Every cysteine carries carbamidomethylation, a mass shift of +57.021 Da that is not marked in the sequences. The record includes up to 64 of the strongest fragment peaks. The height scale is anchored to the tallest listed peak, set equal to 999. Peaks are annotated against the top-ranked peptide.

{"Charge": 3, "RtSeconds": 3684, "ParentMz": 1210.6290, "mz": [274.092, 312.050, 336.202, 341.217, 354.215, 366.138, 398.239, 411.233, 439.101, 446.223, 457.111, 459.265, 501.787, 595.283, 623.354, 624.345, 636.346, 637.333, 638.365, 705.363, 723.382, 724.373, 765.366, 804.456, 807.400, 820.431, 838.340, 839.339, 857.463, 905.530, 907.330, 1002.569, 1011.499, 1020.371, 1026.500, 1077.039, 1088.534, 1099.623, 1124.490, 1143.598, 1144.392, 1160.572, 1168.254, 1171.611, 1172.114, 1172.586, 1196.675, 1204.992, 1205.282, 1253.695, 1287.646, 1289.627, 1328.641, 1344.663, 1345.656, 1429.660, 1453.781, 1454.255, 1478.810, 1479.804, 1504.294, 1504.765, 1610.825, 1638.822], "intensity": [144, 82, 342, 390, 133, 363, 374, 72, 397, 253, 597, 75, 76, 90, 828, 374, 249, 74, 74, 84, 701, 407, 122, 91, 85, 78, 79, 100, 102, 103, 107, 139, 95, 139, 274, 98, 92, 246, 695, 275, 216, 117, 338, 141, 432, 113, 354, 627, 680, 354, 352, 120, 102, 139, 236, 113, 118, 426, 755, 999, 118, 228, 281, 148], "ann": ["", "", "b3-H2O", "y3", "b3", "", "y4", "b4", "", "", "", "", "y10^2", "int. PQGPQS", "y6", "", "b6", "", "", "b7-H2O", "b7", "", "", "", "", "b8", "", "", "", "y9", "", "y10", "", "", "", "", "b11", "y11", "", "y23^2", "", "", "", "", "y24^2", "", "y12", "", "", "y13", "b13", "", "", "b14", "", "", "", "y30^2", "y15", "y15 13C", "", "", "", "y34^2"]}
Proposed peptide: KPQGPQSPPGNAQGPPQQGGN[+0.9840]KPQGPPPPGKPQGPPK
Reliability: long shot
Other possibilities: KPQGPQSPPGNAQGPPQ[+0.9840]QGGNKPQGPPPPGKPQGPPK (long shot); KPQGPQSPPGNAQGPPQQ[+0.9840]GGNKPQGPPPPGKPQGPPK (long shot); KPQGPQSPPGNAQGPPQQGGNKPQ[+0.9840]GPPPPGKPQGPPK (long shot)
The site of the modification is ambiguous.
Organism: Macaca mulatta

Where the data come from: The study's record names Macaca mulatta and Rattus norvegicus. Recorded for this sample: material: dorsolateral prefrontal cortex; time: 19.5 years of age; age group: aged, low tau phosphorylation; extract: heat-stable fraction, TiO2 phosphopeptide enrichment. Protease: trypsin. Measurements were performed with Q Exactive as the instrument.